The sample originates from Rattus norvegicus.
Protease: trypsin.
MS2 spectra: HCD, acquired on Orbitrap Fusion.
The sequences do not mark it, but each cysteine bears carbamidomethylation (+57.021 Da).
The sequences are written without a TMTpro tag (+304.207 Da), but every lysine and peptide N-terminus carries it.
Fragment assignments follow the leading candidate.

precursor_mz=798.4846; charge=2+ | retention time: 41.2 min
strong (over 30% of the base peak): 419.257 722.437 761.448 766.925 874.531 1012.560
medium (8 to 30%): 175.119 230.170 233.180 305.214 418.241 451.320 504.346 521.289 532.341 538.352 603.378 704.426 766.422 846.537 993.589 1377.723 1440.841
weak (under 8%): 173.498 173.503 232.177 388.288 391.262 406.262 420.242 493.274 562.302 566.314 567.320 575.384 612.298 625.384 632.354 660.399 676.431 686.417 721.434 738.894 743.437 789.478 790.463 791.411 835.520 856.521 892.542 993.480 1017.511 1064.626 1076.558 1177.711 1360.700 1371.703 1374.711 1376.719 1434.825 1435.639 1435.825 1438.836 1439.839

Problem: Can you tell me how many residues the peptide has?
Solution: Residues: 10.

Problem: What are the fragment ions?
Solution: 451.320 y1 +K, 538.352 y2 +S, 625.384 y3 +S, 722.437 y4 +P, 835.520 y5 +L, 892.542 y6 +G, 1177.711 y9 +SVV, 419.257 b1 +N, 704.426 b4 +SVV, 761.448 b5 +G, 874.531 b6 +L, 686.417 b4-H2O, 743.437 b5-H2O, 856.521 b6-H2O, 391.262 a1, 676.431 a4, 846.537 a6, 789.478 precursor-H2O(2+), 305.214 tag ion

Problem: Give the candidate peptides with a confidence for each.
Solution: NSVVGLPSSK, 99%

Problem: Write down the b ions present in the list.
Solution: b1, b4, b5 and b6.